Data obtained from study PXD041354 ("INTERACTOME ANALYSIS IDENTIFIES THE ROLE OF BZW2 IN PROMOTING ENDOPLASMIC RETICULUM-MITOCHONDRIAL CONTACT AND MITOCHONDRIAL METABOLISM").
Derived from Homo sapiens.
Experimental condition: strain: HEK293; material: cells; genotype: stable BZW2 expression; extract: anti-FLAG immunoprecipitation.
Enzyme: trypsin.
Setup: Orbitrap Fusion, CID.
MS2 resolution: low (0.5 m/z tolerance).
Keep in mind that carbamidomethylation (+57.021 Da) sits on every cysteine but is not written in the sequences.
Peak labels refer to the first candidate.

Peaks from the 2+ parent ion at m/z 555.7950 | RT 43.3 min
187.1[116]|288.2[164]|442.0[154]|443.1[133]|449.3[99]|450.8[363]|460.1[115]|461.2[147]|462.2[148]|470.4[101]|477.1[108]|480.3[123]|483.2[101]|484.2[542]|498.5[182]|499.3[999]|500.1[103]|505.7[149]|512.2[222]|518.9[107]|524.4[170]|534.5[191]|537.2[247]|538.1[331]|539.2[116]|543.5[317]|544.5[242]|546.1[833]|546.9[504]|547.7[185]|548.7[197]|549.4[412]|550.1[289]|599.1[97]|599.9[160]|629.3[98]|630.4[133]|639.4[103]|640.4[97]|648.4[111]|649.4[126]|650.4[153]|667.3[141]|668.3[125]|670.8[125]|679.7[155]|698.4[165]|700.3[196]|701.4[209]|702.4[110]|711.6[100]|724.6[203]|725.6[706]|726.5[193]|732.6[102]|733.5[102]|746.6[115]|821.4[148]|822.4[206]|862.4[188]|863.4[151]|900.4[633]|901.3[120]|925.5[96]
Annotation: no ion series assigned
Suggested sequence: not identified
Neutral mass: 1109.575 Da